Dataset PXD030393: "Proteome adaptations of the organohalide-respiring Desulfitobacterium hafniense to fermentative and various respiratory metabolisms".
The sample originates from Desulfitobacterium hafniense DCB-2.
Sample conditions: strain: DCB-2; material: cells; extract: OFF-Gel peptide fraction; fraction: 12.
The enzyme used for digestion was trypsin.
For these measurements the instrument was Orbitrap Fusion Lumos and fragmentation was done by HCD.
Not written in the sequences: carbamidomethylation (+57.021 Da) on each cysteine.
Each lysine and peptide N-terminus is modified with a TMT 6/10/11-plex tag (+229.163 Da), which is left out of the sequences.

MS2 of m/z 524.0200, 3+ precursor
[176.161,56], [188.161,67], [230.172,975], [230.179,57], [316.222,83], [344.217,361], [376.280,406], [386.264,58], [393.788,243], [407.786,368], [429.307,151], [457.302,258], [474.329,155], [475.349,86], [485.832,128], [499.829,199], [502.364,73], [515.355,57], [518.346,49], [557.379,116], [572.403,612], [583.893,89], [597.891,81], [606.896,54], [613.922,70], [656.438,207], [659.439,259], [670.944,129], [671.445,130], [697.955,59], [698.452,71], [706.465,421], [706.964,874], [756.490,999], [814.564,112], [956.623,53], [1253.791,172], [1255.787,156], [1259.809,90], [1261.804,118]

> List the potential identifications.
NLKPSPVK
Certainty: confident

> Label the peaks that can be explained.
376.28 y1 | 475.35 y2 | 572.40 y3 | 659.44 y4 | 756.49 y5 | 557.38 y6^2 | 613.92 y7^2 | 344.22 b1 | 457.30 b2 | 814.56 b3 | 407.79 b3^2 | 499.83 b5^2 | 597.89 b7^2 | 316.22 a1 | 429.31 a2 | 518.35 p-NH3^3 | 230.17 whole tag

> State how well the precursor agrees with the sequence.
The calculated value is m/z 524.0147, and the resulting error is +10.1 ppm.